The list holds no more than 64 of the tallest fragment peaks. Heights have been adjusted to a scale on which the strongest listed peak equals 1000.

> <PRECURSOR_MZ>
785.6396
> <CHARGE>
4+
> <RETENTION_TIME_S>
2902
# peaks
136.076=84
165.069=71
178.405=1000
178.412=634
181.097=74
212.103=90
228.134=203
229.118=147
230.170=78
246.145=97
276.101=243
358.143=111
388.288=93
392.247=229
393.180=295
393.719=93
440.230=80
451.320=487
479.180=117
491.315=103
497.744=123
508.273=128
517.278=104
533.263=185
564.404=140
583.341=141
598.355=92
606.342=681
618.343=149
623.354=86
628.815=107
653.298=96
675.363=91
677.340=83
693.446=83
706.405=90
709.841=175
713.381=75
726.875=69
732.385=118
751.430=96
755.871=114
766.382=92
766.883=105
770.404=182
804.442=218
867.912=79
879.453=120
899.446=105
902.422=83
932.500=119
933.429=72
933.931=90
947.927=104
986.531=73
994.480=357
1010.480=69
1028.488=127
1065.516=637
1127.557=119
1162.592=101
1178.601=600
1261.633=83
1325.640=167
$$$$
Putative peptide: [TMTpro]-SVDPTQTEYQGM[Oxidation]IEIVEEGDM[Oxidation]K[TMTpro]
Est. probability: 0.99
Alternatives: none
Modified residues: a TMTpro tag on the N-terminus, oxidation on M12, oxidation on M21 and a TMTpro tag on K22; Formula: C121[13C]14H217N27[15N]4O49S2; Theoretical neutral mass: 3138.5234 Da; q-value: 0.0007; Taxon: Homo sapiens; Observed mass: 3138.529 Da
Assigned peaks:
y1 451.32
y2 598.36
y3 713.38
y4 770.40
y5 899.45
y6 1028.49
y7 1127.56
b1 392.25
b2 491.32
b3 606.34
b5 804.44
b6 932.50
b8 1162.59
y4-CH4SO 706.41
y6-H2O 1010.48
imm. Y 136.08

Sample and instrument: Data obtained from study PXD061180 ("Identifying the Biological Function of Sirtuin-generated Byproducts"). The sample originates from Homo sapiens. Experimental condition: strain: HCT116; material: cell lysate; extract: soluble fraction after 48-58 °C heat gradient; multiplexed treatments: water control, O-acetyl-ADP-ribose, ADP-ribose, nicotinamide, NAD, AMP (1 mM each). The proteins had been digested by trypsin. Fragmentation was carried out by HCD, with Orbitrap Fusion Lumos as the instrument.